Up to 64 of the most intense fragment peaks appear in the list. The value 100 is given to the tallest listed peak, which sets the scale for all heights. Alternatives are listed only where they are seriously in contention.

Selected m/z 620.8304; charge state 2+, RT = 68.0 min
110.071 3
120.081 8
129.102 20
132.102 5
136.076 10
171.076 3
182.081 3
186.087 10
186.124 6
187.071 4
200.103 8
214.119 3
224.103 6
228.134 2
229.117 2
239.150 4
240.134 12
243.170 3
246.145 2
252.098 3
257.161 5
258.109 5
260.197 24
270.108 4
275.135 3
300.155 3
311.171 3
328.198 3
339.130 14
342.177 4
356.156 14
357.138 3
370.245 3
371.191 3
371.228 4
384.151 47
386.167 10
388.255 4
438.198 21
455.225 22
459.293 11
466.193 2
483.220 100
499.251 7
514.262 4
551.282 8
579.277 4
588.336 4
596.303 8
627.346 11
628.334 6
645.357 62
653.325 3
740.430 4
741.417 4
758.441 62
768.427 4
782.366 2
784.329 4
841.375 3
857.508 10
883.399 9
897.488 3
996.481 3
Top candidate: [Gln->pyro-Glu]-QSANVLGEAQKL
Confidence: high, 99%
Modifications: cyclisation to pyroglutamate on the N-terminus
Theoretical neutral mass: 1239.6459 Da
Share of listed intensity explained: 75%
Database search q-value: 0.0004
From protein: Immunoglobulin G-binding protein A (spa, P38507)
Position in protein: 74-85
Species: Staphylococcus aureus
Measured neutral mass: 1239.646 Da
Order taken from the database: Q1-A3
Ions assigned: 132.102 y1 | 171.076 a2 | 186.087 AN internal | 186.124 NV-CO internal | 187.071 GE internal | 200.103 AQ internal | 214.119 NV internal | 243.170 y2-NH3 | 252.098 b3-H2O | 257.161 QK internal | 258.109 GEA internal | 260.197 y2 | 270.108 b3 | 300.155 LGE internal | 328.198 AQK internal | 356.156 a4 | 370.245 y3-H2O | 371.191 LGEA internal | 371.228 y3-NH3 | 384.151 b4 | 386.167 GEAQ internal | 388.255 y3 | 455.225 a5 | 459.293 y4 | 466.193 b5-NH3 | 483.220 b5 | 579.277 b6-NH3 | 588.336 y5 | 596.303 b6 | 627.346 y6-H2O | 628.334 y6-NH3 | 645.357 y6 | 653.325 b7 | 740.430 y7-H2O | 741.417 y7-NH3 | 758.441 y7 | 782.366 b8 | 857.508 y8

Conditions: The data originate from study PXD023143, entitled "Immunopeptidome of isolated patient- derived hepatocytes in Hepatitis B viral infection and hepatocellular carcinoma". Taxon: Homo sapiens. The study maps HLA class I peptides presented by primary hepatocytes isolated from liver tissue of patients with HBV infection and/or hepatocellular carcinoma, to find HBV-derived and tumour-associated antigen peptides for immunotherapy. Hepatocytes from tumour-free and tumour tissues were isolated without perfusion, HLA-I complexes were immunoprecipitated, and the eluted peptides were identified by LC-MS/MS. Conditions of this sample: extract: HLA-I bound peptides (immunoprecipitation). Proteolytic digestion was not part of the sample preparation. The spectra come from Orbitrap Fusion Lumos, and fragmentation was by HCD.